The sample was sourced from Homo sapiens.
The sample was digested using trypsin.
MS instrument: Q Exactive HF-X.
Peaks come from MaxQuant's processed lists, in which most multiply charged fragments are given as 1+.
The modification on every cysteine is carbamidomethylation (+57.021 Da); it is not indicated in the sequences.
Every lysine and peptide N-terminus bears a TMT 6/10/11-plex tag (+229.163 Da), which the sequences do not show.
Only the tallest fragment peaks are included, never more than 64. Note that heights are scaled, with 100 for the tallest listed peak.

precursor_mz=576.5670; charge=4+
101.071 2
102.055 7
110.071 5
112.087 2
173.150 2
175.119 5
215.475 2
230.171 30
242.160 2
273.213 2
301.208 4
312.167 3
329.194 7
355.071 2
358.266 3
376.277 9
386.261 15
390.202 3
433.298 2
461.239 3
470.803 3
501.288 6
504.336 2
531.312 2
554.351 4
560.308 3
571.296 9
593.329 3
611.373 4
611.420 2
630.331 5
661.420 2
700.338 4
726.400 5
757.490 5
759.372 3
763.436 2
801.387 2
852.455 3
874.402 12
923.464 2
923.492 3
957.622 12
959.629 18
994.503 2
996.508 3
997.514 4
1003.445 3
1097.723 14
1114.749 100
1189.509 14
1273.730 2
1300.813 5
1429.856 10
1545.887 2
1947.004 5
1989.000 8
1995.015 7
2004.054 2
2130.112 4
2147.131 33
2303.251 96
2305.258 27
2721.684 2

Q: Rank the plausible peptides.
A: AAEEEDEADPKRQK
Posterior probability: 99%

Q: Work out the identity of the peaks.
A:
| m/z | ion |
|---|---|
| 376.28 | y1 |
| 504.34 | y2 |
| 1114.75 | y5 |
| 1300.81 | y7 |
| 1429.86 | y8 |
| 301.21 | b1 |
| 501.29 | b3 |
| 630.33 | b4 |
| 759.37 | b5 |
| 874.40 | b6 |
| 1003.45 | b7 |
| 1189.51 | b9 |
| 358.27 | y1-H2O |
| 1097.72 | y5-NH3 |
| 273.21 | a1 |
| 2303.25 | precursor |
| 611.42 | int PKR |
| 101.07 | imm. Q |
| 102.06 | imm. E |
| 112.09 | imm. R-NH3 |
| 230.17 | intact tag |